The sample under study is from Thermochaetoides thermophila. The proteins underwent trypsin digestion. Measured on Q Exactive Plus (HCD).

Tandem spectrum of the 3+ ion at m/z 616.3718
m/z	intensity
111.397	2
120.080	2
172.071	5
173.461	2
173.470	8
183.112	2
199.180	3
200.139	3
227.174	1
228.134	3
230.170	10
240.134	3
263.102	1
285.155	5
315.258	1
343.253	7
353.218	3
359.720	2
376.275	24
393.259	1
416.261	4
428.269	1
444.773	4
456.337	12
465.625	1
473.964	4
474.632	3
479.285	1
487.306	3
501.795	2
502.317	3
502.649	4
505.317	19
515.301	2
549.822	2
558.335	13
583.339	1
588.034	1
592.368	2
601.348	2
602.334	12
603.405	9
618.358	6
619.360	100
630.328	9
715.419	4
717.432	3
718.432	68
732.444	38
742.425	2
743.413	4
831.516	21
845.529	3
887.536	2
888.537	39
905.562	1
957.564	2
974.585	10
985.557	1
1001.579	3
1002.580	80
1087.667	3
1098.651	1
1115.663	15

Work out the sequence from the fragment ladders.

For precursor m/z 616.3718 and charge 3+: neutral mass 1846.094 Da.

We read the y series from the C-terminus, starting from water plus a proton (19.018):
y1 376.275: +357.257 = K(+229.16)
y2 505.317: +129.042 = E
y3 619.360: +114.043 = N
y4 732.444: +113.084 = L/I
y5 845.529: +113.085 = L/I
From the final y ion to the whole peptide (MH+): 1001.57 = a gap, not read here

Stepping through the b ions from the N-terminus, beginning from a proton (1.007):
b1 343.253: +342.246 = L/I with the terminal +229.16
b2 456.337: +113.084 = L/I
b3 603.405: +147.068 = F
b4 718.432: +115.027 = D
b5 831.516: +113.084 = L/I
b6 888.537: +57.021 = G
b7 1002.580: +114.043 = N
b8 1115.663: +113.083 = L/I

The spectrum matches (tmt)-IIFDLGNLINEK(tmt), whose calculated mass is 1846.097 Da. Telling L from I takes more than these masses.

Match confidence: 0.99
Marked peaks: 120.08: imm(F) | 172.07: internal GN | 199.18: internal LI-CO | 200.14: internal NL-CO | 227.17: internal LI | 228.13: internal NL | 230.17: whole tag | 263.10: internal FD | 285.16: internal LGN | 315.26: a1 | 343.25: b1 | 376.28: y1 | 456.34: b2 | 487.31: y2-H2O | 505.32: y2 | 601.35: y3-H2O | 602.33: y3-NH3 | 603.41: b3 | 619.36: y3 | 715.42: y4-NH3 | 718.43: b4 | 732.44: y4 | 831.52: b5 | 845.53: y5 | 888.54: b6 | 974.59: a7 | 985.56: b7-NH3 | 1002.58: b7 | 1087.67: a8 | 1115.66: b8